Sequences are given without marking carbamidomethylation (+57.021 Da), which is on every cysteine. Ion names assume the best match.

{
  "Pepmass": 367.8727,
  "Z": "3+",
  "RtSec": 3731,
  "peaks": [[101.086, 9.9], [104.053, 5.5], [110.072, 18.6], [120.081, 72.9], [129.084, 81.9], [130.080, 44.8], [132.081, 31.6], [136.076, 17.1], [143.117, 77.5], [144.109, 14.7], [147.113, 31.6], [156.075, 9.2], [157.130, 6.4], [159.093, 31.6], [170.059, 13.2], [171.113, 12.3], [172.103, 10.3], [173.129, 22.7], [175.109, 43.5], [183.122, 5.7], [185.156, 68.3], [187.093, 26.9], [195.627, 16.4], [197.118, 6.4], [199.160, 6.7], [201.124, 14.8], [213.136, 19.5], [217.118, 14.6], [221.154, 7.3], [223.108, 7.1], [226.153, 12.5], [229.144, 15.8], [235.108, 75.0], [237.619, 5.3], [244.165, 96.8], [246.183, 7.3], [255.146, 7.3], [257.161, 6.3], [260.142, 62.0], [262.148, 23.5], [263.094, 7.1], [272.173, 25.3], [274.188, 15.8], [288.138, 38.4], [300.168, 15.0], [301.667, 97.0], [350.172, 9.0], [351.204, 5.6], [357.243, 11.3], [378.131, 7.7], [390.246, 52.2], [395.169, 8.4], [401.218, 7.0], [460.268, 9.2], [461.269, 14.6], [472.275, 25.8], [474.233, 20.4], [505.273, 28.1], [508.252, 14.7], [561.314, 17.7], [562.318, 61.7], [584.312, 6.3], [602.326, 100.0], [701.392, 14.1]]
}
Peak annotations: y1 147.11; immonium W 159.09; y3^2 195.63; a2 260.14; b2 288.14; y5^2 301.67; y6^2 351.20; y3 390.25; b3 401.22; y4 505.27; y5-H2O 584.31; y5 602.33; y6 701.39
Assignment: TWLVPDSRK (0.99)
Mods: none; Calculated monoisotopic mass: 1100.5978 Da; Mass error: -1.4 ppm; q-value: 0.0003; Organism: Homo sapiens; Observed mass: 1100.596 Da; Order taken from the database: T1-W2, S7-R8

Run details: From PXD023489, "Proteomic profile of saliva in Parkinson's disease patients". Sampled organism(s): Homo sapiens. Conditions of this sample: material: saliva. The enzyme used for digestion was trypsin. Analysis was carried out on Q Exactive.